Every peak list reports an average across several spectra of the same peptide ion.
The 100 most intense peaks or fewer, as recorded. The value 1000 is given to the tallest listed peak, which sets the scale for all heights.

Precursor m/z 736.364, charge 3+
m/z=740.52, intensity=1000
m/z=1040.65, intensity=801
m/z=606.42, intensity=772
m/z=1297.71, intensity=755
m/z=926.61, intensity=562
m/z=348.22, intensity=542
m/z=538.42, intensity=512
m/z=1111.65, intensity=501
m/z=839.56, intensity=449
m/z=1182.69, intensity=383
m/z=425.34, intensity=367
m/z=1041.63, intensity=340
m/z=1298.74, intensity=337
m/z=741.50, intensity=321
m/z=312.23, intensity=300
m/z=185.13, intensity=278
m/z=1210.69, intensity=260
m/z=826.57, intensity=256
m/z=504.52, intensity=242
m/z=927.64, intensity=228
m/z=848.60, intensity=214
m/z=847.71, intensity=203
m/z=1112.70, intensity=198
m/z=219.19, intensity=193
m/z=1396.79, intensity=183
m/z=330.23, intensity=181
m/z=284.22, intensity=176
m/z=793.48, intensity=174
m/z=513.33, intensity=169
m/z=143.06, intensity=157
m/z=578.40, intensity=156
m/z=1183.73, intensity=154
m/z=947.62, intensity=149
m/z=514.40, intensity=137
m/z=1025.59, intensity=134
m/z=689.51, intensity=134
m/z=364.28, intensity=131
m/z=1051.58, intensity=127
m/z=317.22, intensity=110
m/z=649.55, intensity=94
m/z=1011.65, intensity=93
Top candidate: TM(ox)VFTNTVDAANSVSDILHR (prob. 0.99)
Modifications: oxidation on M2
Molecular formula: C93H151N27O33S
Calculated mass: 2206.0688 Da
Bonds covered: 12 of 19
Order not fixed by the main ion series: T1-V3, F4-T7, S15-D16, H19-R20
Annotation: y6 (740.52); y9 (1040.65); y12 (1297.71); y8 (926.61); b3 (348.22); y4 (538.42); y10 (1111.65); y7 (839.56); y11 (1182.69); y3 (425.34); y9 isotope (1041.63); y12 isotope (1298.74); y6 isotope (741.50); y2 (312.23); b16-H2O^2+ (826.57); y8 isotope (927.64); y10 isotope (1112.70); y13 (1396.79); b3-H2O (330.23); b7-H2O (793.48); b9^2+ (513.33); b5-H2O (578.40); y11 isotope (1183.73); b9 (1025.59); y12^2+ (649.55)

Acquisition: Sample origin: Zea mays. Which fragmentation method? HCD. MS2 resolution: low (0.5 m/z tolerance).